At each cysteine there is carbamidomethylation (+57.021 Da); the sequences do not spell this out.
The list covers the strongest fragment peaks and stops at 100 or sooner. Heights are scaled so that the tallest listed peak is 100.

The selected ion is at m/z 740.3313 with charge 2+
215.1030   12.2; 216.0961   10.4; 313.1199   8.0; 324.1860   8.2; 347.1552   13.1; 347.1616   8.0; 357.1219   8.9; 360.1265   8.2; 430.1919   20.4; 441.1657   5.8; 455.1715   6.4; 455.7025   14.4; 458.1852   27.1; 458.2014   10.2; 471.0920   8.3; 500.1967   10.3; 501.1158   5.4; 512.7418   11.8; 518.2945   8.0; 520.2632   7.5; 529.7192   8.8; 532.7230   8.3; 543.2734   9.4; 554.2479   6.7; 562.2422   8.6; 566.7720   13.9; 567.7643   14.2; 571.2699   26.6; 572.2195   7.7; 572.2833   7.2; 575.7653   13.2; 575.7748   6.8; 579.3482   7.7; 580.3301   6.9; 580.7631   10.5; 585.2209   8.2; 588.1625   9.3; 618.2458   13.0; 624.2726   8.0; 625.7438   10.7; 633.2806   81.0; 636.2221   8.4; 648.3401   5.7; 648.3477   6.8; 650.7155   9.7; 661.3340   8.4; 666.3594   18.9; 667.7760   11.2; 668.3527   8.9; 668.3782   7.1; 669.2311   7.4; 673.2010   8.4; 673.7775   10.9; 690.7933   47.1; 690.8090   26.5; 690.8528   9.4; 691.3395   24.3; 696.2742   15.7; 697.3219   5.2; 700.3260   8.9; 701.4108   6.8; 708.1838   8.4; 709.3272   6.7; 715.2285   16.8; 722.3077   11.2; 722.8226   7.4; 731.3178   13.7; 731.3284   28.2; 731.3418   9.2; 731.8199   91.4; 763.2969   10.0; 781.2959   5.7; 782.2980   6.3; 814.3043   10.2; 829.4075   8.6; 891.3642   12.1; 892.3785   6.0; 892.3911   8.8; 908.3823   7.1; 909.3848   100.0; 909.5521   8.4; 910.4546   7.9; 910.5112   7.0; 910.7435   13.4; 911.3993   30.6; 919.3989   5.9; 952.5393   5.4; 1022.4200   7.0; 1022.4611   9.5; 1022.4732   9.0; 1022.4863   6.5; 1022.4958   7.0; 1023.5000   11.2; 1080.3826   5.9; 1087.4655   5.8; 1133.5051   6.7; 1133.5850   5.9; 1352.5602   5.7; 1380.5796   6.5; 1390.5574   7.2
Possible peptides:
#1 VDDQIY(ph)SEFRK, probability 0.99
Elemental formula: C62H95N16O24P; Calculated mass: 1478.6443 Da; Intensity explained: 46%; Cleavages seen: 6 of 10; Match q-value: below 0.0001; Source protein: Protein PBDC1 (PBDC1, Q9BVG4); Residues: 67-77; Species: Homo sapiens; Precursor neutral mass: 1478.648 Da
Peak annotations: 215.1030 (b2); 357.1219 (int(IY(ph))); 430.1919 (a4); 441.1657 (b4-NH3); 458.1852 (b4); 543.2734 (a5); 554.2479 (b5-NH3); 566.7720 (y8-H2O^2+); 571.2699 (b5); 575.7653 (y8^2+); 624.2726 (y9-H2O^2+); 633.2806 (y9^2+); 648.3477 (y5-H2O); 666.3594 (y5); 690.7933 (y10^2+); 691.3395 (prec-H3PO4^2+); 731.3284 (prec-H2O^2+); 731.8199 (prec-NH3^2+); 814.3043 (b6); 891.3642 (y6-H2O); 909.3848 (y6); 1022.4732 (y7); 1133.5051 (y8-NH3); 1380.5796 (y10)

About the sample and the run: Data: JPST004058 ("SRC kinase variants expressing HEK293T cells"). Sample from Homo sapiens. Conditions of this sample: strain: HEK293T; material: cell lysate; extract: TiO2 phosphopeptide enrichment. For digestion, trypsin was used.